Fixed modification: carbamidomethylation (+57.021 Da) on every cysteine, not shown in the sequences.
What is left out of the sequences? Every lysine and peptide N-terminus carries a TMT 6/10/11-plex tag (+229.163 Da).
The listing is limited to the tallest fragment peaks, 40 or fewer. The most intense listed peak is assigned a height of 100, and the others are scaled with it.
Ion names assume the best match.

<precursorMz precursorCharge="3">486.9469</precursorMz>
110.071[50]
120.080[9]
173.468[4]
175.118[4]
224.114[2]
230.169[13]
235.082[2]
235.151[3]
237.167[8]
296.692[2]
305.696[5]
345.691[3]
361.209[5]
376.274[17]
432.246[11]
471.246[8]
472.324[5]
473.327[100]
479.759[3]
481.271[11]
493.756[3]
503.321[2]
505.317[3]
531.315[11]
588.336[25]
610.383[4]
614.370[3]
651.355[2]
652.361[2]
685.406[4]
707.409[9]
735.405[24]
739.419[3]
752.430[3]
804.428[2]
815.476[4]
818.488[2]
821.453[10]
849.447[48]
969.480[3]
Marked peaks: y1 +K 376.274, y2 +P 473.327, y2^2 237.167, y3 +H 610.383, y3^2 305.696, b1 +M 361.209, b2 +A 432.246, b3 +V 531.315, b4 +G 588.336, b5 +F 735.405, b6 +N 849.447, b7^2 +H 493.756, b7-NH3 969.480, a3 503.321, a5 707.409, a6 821.453, precursor-NH3^3 481.271, Imm-H 110.071, Imm-F 120.080, tag ion 230.169
Ranked matches:
- MAVGFNHPK, probability 0.99
Intensity explained: 85%
Bonds covered: 8 of 8
Protein match: Spermidine synthase-like protein (CTHT_0062570, G0SE62)
Protein positions: 136-144

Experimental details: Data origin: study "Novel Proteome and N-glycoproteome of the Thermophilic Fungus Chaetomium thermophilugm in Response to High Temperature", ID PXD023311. The sample comes from Thermochaetoides thermophila. Enzyme: trypsin. Fragmentation: HCD; instrument: Q Exactive Plus.